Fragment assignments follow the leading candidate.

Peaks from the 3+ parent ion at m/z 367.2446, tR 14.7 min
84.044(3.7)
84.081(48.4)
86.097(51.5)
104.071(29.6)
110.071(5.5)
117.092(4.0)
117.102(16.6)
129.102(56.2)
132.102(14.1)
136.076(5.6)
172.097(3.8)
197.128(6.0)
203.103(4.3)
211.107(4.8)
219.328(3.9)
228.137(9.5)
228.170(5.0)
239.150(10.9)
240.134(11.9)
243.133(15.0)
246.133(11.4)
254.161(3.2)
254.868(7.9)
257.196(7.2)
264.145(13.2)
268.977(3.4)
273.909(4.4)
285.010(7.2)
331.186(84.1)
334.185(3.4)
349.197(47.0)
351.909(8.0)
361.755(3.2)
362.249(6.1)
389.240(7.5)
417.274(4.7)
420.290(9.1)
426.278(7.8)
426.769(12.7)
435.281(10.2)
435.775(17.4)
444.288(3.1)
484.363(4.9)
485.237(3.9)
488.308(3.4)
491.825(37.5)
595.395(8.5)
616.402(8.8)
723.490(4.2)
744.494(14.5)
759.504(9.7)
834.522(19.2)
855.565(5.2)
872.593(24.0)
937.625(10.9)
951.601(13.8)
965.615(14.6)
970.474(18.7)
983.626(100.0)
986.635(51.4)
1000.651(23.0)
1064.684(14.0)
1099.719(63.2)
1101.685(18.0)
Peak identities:
m/z 84.044: imm E-H2O
m/z 84.081: imm K-NH3
m/z 86.097: imm L/I
m/z 132.102: y1+
m/z 211.107: b2-NH3+
m/z 228.137: b2+
m/z 243.133: y2-H2O+
m/z 389.240: y3+
m/z 420.290: b7++
m/z 484.363: internal-KKKV
m/z 488.308: y4+
m/z 491.825: y8-H2O++
m/z 595.395: b5-NH3+
m/z 616.402: y5+
m/z 744.494: y6+
m/z 855.565: y7-NH3+
m/z 872.593: y7+
m/z 951.601: b8-NH3+
m/z 983.626: y8-NH3+
m/z 1000.651: y8+
m/z 1099.719: precursor+
Peptide call: VQKKKVKEL
Certainty: 0.99
Elemental formula: C50H94N14O13
Explained intensity: 44%
Backbone bonds with an ion: 8 of 8
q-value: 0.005
Source protein: Protein diaphanous homolog 1 (DIAPH1, O60610)
Protein positions: 841-849
Taxon: Homo sapiens
Precursor neutral mass: 1098.712 Da

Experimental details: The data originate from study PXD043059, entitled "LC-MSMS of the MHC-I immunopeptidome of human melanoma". Source organism: Homo sapiens. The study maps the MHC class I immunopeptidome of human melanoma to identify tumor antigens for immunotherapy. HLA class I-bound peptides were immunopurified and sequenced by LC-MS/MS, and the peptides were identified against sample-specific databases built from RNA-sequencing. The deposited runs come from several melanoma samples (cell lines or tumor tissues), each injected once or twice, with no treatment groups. Conditions of this sample: extract: MHC class I immunoprecipitated peptides. Take into account that no protease digestion was applied to these peptides. Spectra were acquired on orbitrap.